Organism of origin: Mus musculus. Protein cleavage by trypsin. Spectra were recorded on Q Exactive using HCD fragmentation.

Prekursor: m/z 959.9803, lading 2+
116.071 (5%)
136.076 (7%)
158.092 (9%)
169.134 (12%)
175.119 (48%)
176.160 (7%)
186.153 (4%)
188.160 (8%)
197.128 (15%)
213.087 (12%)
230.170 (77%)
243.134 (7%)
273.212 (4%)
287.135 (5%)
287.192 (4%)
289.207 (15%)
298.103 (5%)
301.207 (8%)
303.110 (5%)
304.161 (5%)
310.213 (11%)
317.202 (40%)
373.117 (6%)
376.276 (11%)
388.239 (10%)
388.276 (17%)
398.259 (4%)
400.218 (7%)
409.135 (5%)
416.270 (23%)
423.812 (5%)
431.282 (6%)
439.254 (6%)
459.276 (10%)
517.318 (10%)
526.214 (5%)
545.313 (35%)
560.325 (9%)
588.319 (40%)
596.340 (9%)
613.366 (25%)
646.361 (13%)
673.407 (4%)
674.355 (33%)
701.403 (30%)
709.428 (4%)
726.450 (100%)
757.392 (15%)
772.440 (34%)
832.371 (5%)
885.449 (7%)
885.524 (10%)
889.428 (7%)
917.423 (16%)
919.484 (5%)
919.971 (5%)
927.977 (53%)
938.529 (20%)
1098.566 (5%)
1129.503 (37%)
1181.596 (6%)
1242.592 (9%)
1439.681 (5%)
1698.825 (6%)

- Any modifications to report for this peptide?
  Yes, namely a TMT 6/10/11-plex tag on the N-terminus, oxidation on M5 and carbamidomethylation on C6.

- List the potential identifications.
  [TMT6plex]-SVEEM[Oxidation]C[Carbamidomethyl]PDIPVLER [99%]

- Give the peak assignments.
  - 158.092: y1-17
- 169.134: internal-PV-28
- 175.119: y1
- 197.128: internal-PV
- 213.087: internal-PD
- 230.170: intact tag
- 243.134: internal-LE
- 287.135: y2-17
- 289.207: a1
- 304.161: y2
- 310.213: internal-IPV
- 317.202: b1
- 373.117: internal-C[Carbamidomethyl]PD
- 388.276: a2
- 398.259: b2-18
- 400.218: y3-17
- 416.270: b2
- 439.254: internal-PVLE
- 517.318: a3
- 545.313: b3
- 596.340: y5-17
- 613.366: y5
- 646.361: a4
- 674.355: b4
- 709.428: y6-17
- 726.450: y6
- 757.392: b5-64
- 917.423: b6-64
- 927.977: p-64^2
- 938.529: y8
- 1098.566: y9
- 1129.503: b8-64
- 1181.596: y10-64
- 1242.592: b9-64
- 1439.681: y12-64

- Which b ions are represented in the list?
  b1, b2, b3 and b4.

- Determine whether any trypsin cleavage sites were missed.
  Count: 0.

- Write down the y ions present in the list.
  y1, y2, y5, y6, y8 and y9.

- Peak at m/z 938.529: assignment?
  The peak at m/z 938.529 is the ion y8, which here means the last 8 residues (PDIPVLER), charge 1+.